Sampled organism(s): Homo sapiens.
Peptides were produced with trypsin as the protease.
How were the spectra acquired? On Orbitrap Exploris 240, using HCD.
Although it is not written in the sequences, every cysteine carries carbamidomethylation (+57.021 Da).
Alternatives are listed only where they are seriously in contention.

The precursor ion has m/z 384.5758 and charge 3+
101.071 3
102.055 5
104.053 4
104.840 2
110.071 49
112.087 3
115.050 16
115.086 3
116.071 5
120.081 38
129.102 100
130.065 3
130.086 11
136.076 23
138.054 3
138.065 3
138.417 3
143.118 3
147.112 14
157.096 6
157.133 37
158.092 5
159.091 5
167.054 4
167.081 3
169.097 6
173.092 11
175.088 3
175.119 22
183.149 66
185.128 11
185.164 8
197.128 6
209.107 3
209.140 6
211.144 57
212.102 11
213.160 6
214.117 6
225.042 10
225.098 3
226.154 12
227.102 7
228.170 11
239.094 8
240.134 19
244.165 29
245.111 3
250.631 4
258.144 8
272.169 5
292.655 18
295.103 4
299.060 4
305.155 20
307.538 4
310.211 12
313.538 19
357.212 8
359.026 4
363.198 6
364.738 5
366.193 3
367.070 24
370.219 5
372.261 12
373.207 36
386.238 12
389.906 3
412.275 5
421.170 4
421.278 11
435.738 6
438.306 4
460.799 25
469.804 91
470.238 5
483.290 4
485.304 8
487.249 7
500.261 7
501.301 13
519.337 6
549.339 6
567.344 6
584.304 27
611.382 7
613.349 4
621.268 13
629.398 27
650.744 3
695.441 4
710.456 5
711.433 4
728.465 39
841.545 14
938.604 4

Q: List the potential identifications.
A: GGVPLVKEKPK (prob. 0.99)

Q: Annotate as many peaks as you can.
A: 102.055 -> imm(E); 115.050 -> b2; 129.102 -> y1-H2O; 130.086 -> y1-NH3; 147.112 -> y1; 214.117 -> b3; 226.154 -> y2-H2O; 244.165 -> y2; 310.211 -> internal VPL; 313.538 -> y8 3+; 357.212 -> internal VKE; 364.738 -> y6 2+; 372.261 -> y3; 386.238 -> internal KEK; 412.275 -> y7-H2O 2+; 421.278 -> y7 2+; 438.306 -> internal PLVK; 460.799 -> y8-H2O 2+; 469.804 -> y8 2+; 483.290 -> y4-H2O; 485.304 -> internal VKEK; 501.301 -> y4; 519.337 -> y9 2+; 611.382 -> y5-H2O; 629.398 -> y5; 695.441 -> internal PLVKEK; 710.456 -> y6-H2O; 711.433 -> y6-NH3; 728.465 -> y6; 841.545 -> y7; 938.604 -> y8